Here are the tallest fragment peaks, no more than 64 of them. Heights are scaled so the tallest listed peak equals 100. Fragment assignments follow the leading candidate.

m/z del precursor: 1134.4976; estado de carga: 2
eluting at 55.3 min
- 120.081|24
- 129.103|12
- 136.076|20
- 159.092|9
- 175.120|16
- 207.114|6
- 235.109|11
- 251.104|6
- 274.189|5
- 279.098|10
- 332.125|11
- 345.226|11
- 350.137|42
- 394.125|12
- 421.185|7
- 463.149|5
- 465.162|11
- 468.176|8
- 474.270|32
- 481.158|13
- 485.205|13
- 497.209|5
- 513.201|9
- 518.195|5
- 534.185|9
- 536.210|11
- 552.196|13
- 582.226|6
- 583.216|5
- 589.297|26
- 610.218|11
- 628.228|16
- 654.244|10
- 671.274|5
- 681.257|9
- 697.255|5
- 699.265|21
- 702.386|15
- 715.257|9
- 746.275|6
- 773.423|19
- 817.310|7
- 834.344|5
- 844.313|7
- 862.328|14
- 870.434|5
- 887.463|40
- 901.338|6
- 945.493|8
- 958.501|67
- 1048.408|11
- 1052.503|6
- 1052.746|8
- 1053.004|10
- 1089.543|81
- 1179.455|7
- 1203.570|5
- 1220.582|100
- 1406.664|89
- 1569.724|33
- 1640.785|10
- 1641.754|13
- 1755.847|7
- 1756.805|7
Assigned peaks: 175.120 y1 +R | 274.189 y2 +V | 345.226 y3 +A | 474.270 y4 +E | 589.297 y5 +D | 702.386 y6 +I | 773.423 y7 +A | 887.463 y8 +N | 958.501 y9 +A | 1089.543 y10 +M | 1220.582 y11 +M | 1406.664 y12 +W | 1569.724 y13 +Y | 235.109 b2 +FS | 350.137 b3 +D | 513.201 b4 +Y | 628.228 b5 +D | 699.265 b6 +A | 862.328 b7 +Y | 1048.408 b8 +W | 1179.455 b9 +M | 870.434 y8-NH3 | 332.125 b3-H2O | 610.218 b5-H2O | 681.257 b6-H2O | 844.313 b7-H2O | 207.114 a2 | 485.205 a4 | 671.274 a6 | 251.104 int DY-CO | 279.098 int DY | 394.125 int DYD | 465.162 int DYDA | 481.158 int SDYD | 120.081 imm F | 136.076 imm Y | 159.092 imm W
Peptide: FSDYDAYWMMANAIDEAVR
Match confidence: very strong
Molecular formula: C101H142N24O32S2 | Explained intensity: 80% | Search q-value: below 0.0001 | Source protein: Phosphoribosylformylglycinamidine synthase subunit PurL (purL, Q726B8) | Precursor neutral mass: 2266.981 Da

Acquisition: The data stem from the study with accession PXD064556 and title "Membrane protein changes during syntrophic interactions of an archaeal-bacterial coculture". Organisms in this study: Nitratidesulfovibrio vulgaris str. Hildenborough and Methanococcus maripaludis S2. Conditions of this sample: material: whole cells; medium: CCMA medium, anaerobic, 37 °C; time: stationary phase. The protease used was trypsin. The spectra come from Orbitrap Exploris 480, and fragmentation was by HCD.